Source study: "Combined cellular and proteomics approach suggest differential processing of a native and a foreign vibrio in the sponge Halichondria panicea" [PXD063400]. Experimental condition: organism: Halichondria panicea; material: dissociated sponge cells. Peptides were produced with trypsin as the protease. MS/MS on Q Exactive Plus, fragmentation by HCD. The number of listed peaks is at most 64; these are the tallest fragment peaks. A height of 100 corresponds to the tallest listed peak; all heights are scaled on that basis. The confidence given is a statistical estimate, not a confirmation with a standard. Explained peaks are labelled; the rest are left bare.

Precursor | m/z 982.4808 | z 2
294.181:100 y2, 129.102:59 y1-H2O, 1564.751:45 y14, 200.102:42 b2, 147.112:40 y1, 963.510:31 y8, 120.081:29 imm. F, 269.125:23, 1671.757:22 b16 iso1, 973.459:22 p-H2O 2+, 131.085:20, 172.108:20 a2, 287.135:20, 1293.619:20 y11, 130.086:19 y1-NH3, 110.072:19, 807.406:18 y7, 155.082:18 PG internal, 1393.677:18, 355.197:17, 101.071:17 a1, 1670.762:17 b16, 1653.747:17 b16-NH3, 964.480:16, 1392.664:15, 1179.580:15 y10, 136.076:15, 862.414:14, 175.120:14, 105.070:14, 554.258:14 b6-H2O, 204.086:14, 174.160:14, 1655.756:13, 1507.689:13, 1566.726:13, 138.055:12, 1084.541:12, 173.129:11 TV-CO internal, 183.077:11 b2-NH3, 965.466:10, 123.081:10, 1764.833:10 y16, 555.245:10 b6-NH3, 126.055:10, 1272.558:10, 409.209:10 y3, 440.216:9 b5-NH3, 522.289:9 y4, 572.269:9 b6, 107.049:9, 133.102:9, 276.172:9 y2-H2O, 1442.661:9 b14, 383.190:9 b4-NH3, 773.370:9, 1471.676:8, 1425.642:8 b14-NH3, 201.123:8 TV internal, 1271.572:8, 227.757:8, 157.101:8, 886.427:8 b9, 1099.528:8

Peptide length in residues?
18 residues.

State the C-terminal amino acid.
Lysine, written K.

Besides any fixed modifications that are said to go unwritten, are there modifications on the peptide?
None.

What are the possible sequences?
#1 QATVGDVNTDRPGMLDFK, 99%